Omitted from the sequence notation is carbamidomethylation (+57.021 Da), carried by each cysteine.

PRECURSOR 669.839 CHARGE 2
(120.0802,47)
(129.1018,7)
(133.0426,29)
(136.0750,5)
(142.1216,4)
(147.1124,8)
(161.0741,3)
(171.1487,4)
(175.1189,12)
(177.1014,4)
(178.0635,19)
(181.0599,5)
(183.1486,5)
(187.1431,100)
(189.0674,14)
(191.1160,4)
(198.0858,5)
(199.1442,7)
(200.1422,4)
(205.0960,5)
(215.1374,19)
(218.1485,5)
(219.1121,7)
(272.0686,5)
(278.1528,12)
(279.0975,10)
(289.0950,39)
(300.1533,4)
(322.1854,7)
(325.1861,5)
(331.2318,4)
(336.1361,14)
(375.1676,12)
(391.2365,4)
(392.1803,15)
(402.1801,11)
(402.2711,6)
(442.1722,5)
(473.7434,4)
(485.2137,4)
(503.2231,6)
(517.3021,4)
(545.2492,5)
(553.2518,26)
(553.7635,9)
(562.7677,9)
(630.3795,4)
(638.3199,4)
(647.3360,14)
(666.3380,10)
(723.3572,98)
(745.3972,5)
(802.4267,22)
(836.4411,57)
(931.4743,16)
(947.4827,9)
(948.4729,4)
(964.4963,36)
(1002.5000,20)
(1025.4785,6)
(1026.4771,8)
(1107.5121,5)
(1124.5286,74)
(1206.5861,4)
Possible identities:
1) TICQLGLCAFR	0.99
Bond coverage: 8 of 10
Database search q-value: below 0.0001
Protein: Eukaryotic translation initiation factor 3 subunit C (eif-3.C, O02328)
Observed mass: 1337.663 Da
Order not fixed by the main ion series: T1-I2, C8-A9
Peak labels: 175.1189 = y1, 322.1854 = y2, 553.2518 = y4, 666.3380 = y5, 723.3572 = y6, 836.4411 = y7, 964.4963 = y8, 1124.5286 = y9, 562.7677 = y9 2+, 215.1374 = b2, 375.1676 = b3, 503.2231 = b4, 485.2137 = b4-H2O, 187.1431 = a2, 191.1160 = AF-CO internal, 219.1121 = AF internal, 289.0950 = CQ internal, 402.1801 = ICQ internal, 120.0802 = Imm-F, 133.0426 = Imm-C(cam)

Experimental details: Organism of origin: Caenorhabditis elegans. The sample: material: embryos; treatment: heat stress (26 °C); extract: GFP-Trap immunoprecipitation. Protein cleavage by trypsin. Mass spectrometer Orbitrap Exploris 480, fragmentation HCD.